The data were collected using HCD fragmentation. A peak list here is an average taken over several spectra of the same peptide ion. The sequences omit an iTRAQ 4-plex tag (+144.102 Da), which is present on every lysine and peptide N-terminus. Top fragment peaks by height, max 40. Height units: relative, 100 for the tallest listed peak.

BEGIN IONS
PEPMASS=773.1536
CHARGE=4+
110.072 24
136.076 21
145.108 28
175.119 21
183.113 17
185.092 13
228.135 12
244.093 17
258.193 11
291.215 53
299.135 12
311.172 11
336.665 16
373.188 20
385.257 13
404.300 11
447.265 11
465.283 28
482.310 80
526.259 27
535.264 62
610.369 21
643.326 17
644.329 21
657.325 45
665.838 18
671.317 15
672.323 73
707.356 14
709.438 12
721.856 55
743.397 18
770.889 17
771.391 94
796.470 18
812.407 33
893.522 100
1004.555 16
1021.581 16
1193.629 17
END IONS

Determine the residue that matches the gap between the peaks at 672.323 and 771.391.
The spacing comes out at 99.068. That corresponds to valine (V), residue mass 99.068.

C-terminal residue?
Arginine (R)

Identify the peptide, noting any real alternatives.
FGGEHVPNSPFQVTALAGDQPSVQPPLR 0.99

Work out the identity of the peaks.
893.52 [y8]; 771.39 [b6]; 482.31 [y4]; 672.32 [b5]; 535.26 [b4]; 657.33 [b11^2]; 812.41 [b14-H2O^2]; 465.28 [y4-NH3]; 145.11 [whole tag]; 526.26 [b9-H2O^2]; 110.07 [immonium H]; 610.37 [y5]; 644.33 [a5]; 175.12 [y1]; 373.19 [int. PFQ]; 743.40 [a6]; 796.47 [y7]; 244.09 [int. DQ]; 770.89 [b13^2]; 1193.63 [y11]; 1004.56 [y9-NH3]; 1021.58 [y9]; 336.67 [b5^2]; 671.32 [int. PNSPFQ]; 185.09 [int. SP]; 385.26 [y3]; 299.14 [int. PNS]; 228.14 [int. QV]; 709.44 [y6]; 447.27 [y8^2]; 311.17 [int. VPN]

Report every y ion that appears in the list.
y1, y3, y4, y5, y6, y7, y8, y9 and y11.